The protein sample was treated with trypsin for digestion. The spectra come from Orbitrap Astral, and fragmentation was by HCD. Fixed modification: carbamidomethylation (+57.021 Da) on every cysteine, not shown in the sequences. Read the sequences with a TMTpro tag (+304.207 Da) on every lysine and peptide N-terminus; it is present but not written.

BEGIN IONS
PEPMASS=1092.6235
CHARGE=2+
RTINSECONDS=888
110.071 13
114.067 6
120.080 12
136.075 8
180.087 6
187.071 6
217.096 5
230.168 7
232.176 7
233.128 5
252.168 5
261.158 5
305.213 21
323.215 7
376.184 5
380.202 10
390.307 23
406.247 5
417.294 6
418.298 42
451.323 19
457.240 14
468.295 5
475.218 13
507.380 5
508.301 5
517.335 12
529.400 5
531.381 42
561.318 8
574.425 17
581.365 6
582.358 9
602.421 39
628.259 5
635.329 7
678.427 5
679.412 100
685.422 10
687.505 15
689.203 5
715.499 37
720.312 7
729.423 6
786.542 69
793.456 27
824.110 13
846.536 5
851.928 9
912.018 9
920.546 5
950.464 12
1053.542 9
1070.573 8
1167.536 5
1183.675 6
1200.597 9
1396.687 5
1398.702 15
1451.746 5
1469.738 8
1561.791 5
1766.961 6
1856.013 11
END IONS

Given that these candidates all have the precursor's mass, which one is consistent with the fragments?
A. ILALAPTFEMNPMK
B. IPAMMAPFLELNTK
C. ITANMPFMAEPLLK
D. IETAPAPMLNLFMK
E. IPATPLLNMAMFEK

A, i.e. ILALAPTFEMNPMK.

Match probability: 0.99
Fragment matches: 679.412 is y3, 786.542 is b5, 531.381 is b2, 418.298 is b1, 602.421 is b3, 715.499 is b4, 793.456 is y4, 390.307 is a1, 305.213 is whole tag, 451.323 is y1, 574.425 is a3, 687.505 is a4, 1398.702 is y9, 475.218 is internal-PTFE, 120.080 is immonium F, 582.358 is y2, 1053.542 is y6, 1200.597 is y7, 1469.738 is y10, 1766.961 is y13, 1451.746 is y10-H2O